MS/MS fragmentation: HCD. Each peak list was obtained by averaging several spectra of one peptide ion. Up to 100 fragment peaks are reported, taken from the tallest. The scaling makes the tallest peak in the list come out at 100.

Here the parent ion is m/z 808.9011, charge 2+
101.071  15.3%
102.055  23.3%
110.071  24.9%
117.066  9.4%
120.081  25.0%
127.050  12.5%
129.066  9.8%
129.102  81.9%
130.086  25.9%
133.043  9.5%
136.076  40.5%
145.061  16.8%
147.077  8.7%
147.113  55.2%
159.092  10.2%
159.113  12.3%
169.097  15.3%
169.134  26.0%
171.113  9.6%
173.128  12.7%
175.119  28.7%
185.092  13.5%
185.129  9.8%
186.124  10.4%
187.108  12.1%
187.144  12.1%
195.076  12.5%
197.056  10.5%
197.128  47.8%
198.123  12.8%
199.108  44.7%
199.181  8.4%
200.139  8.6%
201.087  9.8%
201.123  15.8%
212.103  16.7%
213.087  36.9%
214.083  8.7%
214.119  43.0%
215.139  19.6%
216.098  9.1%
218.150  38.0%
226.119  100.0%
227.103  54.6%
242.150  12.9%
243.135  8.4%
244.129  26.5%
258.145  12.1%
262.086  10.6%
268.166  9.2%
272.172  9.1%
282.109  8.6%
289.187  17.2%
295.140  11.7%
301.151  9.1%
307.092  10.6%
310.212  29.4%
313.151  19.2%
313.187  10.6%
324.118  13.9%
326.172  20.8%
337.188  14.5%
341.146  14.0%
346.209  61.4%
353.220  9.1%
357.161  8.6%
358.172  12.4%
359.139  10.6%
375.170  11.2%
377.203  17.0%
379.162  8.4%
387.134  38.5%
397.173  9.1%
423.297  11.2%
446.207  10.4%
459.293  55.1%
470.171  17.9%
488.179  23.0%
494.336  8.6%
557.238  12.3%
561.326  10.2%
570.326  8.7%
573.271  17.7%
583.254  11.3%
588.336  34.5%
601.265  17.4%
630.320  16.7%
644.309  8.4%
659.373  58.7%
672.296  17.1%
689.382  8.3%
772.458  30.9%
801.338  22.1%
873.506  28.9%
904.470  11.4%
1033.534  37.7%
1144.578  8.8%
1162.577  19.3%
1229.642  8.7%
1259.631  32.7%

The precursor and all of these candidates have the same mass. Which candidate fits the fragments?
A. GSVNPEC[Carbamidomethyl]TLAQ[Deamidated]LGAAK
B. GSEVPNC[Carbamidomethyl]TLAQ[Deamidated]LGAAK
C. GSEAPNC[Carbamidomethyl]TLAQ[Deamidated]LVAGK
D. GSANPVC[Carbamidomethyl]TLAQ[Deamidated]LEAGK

A, sequence GSVNPEC[Carbamidomethyl]TLAQ[Deamidated]LGAAK.

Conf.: near certain
Fragment assignments:
immonium E 102.055
a2 117.066
b2-H2O 127.050
y1-H2O 129.102
y1-NH3 130.086
immonium C(cam) 133.043
b2 145.061
y1 147.113
y2-H2O 200.139
y2-NH3 201.123
y2 218.150
b3-H2O 226.119
int LGA 242.150
b3 244.129
y3 289.187
int SVN 301.151
int LGAA 313.187
b4-NH3 341.146
y4 346.209
int C[Carbamidomethyl]TL-H2O 357.161
b4 358.172
int C[Carbamidomethyl]TL 375.170
int PEC[Carbamidomethyl] 387.134
int C[Carbamidomethyl]TLA 446.207
y5 459.293
int PEC[Carbamidomethyl]T 488.179
y6 588.336
int PEC[Carbamidomethyl]TL 601.265
y12²⁺ 630.320
y7 659.373
int PEC[Carbamidomethyl]TLA 672.296
y8 772.458
y9 873.506
y10 1033.534
y11 1162.577
y12 1259.631